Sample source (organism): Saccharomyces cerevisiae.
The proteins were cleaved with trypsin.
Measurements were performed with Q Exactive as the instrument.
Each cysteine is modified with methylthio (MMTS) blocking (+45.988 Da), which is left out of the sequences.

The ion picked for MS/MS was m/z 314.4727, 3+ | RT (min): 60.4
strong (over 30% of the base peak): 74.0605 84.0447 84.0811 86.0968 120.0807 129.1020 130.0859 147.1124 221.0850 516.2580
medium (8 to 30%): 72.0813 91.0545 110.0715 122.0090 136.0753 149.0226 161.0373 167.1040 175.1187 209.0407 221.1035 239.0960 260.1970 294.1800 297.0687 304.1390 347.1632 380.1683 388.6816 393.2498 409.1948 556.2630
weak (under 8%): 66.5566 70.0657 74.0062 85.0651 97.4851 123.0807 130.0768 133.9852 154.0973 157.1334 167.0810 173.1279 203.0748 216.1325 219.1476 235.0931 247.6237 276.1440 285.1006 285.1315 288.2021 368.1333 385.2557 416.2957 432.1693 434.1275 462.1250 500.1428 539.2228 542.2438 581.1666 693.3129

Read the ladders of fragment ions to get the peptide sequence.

Since the precursor at m/z 314.4727 has charge 3+, its neutral mass is 940.396 Da.

y series from the C-terminal end, starting value H2O + H+ (19.018):
y1 147.1124: +128.0946 = K
y2 260.1970: +113.0846 = L/I
y3 409.1948: +148.9978 = C(+45.99)
y4 556.2630: +147.0682 = F
y5 693.3129: +137.0499 = H
From the final y ion to the full peptide (MH+): 248.09 = possibly M(+15.99) + T (order not shown)

Result: [248.09 Da]HFCLK, incomplete where a mass is shown. L = Leu or Ile.

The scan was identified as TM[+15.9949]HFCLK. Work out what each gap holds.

248.09 = TM[+15.9949] (calculated 248.083)
Calculated mass 940.397 Da; observed 940.396 Da.

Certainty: 99%
Fragment matches: y1 = 147.1124, y1 2+ = 74.0605, y2 = 260.1970, y3 = 409.1948, y4 = 556.2630, y5 = 693.3129, y5 2+ = 347.1632, y1-H2O = 129.1020, y1-NH3 = 130.0859, b3-H2O = 368.1333, int M[+15.9949]H = 285.1006, int M[+15.9949]HF = 432.1693, int M[+15.9949]HFC = 581.1666, K-NH3 immonium = 84.0811, L/I immonium = 86.0968, H immonium = 110.0715, F immonium = 120.0807